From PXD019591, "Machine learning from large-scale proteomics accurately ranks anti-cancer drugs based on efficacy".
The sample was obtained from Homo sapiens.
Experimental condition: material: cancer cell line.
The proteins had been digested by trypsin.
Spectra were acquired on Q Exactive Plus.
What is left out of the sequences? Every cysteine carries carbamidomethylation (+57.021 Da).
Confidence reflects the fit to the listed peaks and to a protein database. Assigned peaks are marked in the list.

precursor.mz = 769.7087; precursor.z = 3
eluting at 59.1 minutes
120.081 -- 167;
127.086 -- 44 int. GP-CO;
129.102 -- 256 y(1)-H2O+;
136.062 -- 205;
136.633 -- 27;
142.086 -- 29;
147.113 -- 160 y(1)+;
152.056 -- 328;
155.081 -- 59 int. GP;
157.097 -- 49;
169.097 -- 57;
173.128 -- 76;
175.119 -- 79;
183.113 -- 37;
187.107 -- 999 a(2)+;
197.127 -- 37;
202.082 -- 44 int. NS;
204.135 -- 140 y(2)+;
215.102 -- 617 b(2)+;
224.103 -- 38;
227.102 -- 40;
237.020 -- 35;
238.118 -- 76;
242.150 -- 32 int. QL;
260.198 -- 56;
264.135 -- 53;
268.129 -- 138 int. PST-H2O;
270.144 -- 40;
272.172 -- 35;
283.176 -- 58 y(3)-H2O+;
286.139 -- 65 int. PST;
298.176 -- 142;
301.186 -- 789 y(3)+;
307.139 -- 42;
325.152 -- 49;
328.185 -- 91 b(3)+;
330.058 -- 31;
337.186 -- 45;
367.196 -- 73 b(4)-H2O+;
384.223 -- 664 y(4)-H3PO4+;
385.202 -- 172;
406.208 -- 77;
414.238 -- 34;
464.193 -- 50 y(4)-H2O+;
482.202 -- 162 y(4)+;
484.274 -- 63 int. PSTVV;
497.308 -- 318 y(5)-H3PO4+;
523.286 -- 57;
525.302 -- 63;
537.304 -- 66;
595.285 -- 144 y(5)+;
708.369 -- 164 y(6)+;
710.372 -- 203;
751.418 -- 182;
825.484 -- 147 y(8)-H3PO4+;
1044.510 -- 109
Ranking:
1. DVLGPSTVVANSDESQLLT(+79.97)PGK: 90%
Mods: phosphorylation on T19; Theoretical neutral mass: 2306.1043 Da; Error: -0.0 ppm; Share of listed intensity explained: 66%; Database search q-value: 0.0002; Observed mass: 2306.104 Da; Order not shown by the fragments: D1-V2, G4-Q16